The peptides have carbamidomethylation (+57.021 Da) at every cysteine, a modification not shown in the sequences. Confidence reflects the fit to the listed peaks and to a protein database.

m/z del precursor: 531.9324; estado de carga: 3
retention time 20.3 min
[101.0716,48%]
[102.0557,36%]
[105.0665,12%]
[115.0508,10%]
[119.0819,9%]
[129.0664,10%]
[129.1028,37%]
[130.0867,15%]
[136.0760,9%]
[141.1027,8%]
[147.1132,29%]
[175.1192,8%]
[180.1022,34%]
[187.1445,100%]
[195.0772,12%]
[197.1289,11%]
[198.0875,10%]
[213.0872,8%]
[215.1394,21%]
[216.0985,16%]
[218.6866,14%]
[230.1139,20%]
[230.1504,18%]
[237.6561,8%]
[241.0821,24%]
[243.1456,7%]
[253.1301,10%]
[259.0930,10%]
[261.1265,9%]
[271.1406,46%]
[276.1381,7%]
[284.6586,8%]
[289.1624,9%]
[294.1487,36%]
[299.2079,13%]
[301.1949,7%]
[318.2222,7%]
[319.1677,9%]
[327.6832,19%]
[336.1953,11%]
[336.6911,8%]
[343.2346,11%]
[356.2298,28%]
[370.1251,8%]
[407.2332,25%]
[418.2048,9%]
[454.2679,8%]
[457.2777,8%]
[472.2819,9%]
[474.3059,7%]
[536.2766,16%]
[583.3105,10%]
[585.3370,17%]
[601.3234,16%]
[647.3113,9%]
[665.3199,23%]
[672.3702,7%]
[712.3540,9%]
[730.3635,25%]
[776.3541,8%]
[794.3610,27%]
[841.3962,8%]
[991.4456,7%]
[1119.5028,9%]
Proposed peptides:
  LK(gg)TQSQEEELM(ox)K, probability 99%
PTMs: a diglycine remnant of ubiquitin on K2 and oxidation on M11
Error: +2.4 ppm
Matched intensity: 48%
Backbone bonds with an ion: 10 of 11
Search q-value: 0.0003
From protein: Ewing's tumor-associated antigen 1 (ETAA1, Q9NY74)
Position in protein: 182-193
Organism: Homo sapiens
Fragment matches: 101.07 is imm Q, 102.06 is imm E, 129.10 is y1-H2O, 130.09 is y1-NH3, 147.11 is y1, 230.15 is y2-CH4SO, 276.14 is y2-H2O, 284.66 is b4-NH3²⁺, 294.15 is y2, 327.68 is b5-H2O²⁺, 336.69 is b5²⁺, 343.23 is y3-CH4SO, 356.23 is b2, 407.23 is y3, 457.28 is b3, 536.28 is y4, 585.34 is b4, 601.32 is y5-CH4SO, 647.31 is y5-H2O, 665.32 is y5, 672.37 is b5, 730.36 is y6-CH4SO, 776.35 is y6-H2O, 794.36 is y6, 991.45 is y8-H2O, 1119.50 is y9-H2O

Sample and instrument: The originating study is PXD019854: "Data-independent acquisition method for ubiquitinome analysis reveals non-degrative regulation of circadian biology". Sampled organism(s): Homo sapiens. Conditions of this sample: strain: U2OS; material: cells; treatment: MG132 (proteasome inhibitor); dose: 10 µM; time: 4 h; medium: DMEM with 10% fetal bovine serum; extract: diGly (K-ε-GG) antibody enrichment; fraction: pool P2. Proteins were subjected to digestion with trypsin. Run on Q Exactive, fragmented with HCD.